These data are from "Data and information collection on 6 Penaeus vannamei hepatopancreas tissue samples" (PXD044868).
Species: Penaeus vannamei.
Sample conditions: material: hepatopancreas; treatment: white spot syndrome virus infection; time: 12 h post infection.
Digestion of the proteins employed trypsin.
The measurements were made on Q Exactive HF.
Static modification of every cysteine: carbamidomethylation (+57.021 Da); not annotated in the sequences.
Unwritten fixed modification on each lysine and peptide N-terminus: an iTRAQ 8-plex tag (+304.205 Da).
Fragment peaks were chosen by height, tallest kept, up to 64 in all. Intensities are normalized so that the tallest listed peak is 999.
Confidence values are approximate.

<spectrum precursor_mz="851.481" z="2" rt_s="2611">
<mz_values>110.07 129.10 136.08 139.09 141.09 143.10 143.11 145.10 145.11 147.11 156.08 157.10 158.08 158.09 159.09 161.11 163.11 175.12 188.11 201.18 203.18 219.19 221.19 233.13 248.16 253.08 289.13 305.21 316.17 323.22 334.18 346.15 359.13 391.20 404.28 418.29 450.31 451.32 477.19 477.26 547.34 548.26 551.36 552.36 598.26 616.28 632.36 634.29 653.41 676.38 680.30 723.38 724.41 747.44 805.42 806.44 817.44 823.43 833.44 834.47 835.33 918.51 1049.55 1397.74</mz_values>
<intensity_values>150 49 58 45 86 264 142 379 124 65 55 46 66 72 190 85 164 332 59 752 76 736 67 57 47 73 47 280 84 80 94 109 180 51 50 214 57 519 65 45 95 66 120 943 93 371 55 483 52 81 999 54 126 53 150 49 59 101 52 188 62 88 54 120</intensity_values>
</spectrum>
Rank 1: LEEELMTTK
Confidence: very high
PTMs: only the fixed ones | Formula: C60[13C]14H128N16[15N]2O24S | Calculated monoisotopic mass: 1700.9480 Da | Intensity explained: 23% | Bond coverage: 8 of 8 | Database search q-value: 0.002 | From protein: TBC1 domain family member (C7M84_003513, A0A423TMU8) | Species: Penaeus vannamei | Neutral mass: 1700.947 Da | Stretches of unproven order: none
Assigned peaks: {"451.32": "y1 +K", "552.36": "y2 +T", "653.41": "y3 +T", "418.29": "b1 +L", "547.34": "b2 +E", "676.38": "b3 +E", "805.42": "b4 +E", "918.51": "b5 +L", "1049.55": "b6 +M", "305.21": "whole tag"}